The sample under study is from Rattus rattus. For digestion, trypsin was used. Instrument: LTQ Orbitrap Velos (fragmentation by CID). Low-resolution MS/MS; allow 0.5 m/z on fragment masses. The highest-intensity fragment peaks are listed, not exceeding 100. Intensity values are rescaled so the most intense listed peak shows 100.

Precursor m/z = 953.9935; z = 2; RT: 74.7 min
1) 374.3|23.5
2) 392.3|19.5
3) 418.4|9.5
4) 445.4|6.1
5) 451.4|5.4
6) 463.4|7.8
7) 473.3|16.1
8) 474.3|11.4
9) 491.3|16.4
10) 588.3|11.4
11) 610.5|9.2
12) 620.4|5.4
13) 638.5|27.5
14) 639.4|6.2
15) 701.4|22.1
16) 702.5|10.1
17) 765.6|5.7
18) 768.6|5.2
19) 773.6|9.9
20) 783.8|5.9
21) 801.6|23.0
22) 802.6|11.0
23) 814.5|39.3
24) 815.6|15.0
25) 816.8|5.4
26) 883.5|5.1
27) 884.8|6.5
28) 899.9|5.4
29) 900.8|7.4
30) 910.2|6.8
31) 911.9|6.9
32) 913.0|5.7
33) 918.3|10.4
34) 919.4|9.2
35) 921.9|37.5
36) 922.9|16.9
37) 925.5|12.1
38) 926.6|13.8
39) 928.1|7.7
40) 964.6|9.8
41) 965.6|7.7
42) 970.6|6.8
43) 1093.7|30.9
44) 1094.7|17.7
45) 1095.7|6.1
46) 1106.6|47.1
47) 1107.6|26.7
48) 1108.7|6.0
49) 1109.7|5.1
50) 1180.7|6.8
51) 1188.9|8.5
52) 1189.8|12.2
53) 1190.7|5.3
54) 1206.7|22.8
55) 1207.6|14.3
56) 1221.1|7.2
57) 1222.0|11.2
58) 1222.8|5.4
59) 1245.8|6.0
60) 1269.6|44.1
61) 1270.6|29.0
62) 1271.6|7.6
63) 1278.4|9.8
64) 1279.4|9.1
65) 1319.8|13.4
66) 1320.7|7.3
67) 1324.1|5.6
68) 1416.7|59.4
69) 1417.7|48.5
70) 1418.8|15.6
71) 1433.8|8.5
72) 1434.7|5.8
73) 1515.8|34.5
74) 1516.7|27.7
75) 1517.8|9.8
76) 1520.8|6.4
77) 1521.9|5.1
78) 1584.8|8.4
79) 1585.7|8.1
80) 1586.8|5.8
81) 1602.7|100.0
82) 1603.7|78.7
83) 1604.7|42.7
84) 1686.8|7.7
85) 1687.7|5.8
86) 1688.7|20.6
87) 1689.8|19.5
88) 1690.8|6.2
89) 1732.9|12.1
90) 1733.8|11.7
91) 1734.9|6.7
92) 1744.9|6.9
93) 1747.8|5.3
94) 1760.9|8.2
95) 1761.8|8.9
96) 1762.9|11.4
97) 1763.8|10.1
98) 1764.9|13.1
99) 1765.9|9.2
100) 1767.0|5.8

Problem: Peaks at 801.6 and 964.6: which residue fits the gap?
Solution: Gap 163.0: tyrosine (Y), residue mass 163.1.

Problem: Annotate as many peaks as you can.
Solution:
- b1, 392.3
- a2, 463.4
- b2-H2O, 473.3
- y4, 474.3
- b2, 491.3
- y5, 588.3
- a3, 610.5
- b3-H2O, 620.4
- b3, 638.5
- b3 isotope, 639.4
- y6, 701.4
- y6 isotope, 702.5
- a4, 773.6
- b4, 801.6
- b4 isotope, 802.6
- y7, 814.5
- y7 isotope, 815.6
- y8-H2O, 925.5
- b5, 964.6
- b6, 1093.7
- b6 isotope, 1094.7
- y9, 1106.6
- y9 isotope, 1107.6
- b7, 1206.7
- b7 isotope, 1207.6
- y10, 1269.6
- y10 isotope, 1270.6
- b8, 1319.8
- b8 isotope, 1320.7
- y11, 1416.7
- y11 isotope, 1417.7
- b9, 1433.8
- b9 isotope, 1434.7
- y12, 1515.8
- y12 isotope, 1516.7
- b10, 1520.8
- b10 isotope, 1521.9
- b12, 1732.9
- b12 isotope, 1733.8

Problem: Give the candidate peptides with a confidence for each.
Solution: (+304.21)-SVFYYEILNSPDR, near certain

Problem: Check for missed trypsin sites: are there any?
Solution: There are none.

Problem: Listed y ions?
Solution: y4, y5, y6, y7, y9, y10, y11 and y12.

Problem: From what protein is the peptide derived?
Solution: 14-3-3 protein epsilon (Ywhae, P62260, Rattus norvegicus), residues 178 to 190.

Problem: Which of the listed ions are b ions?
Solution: b1, b2, b3, b4, b5, b6, b7, b8, b9, b10 and b12.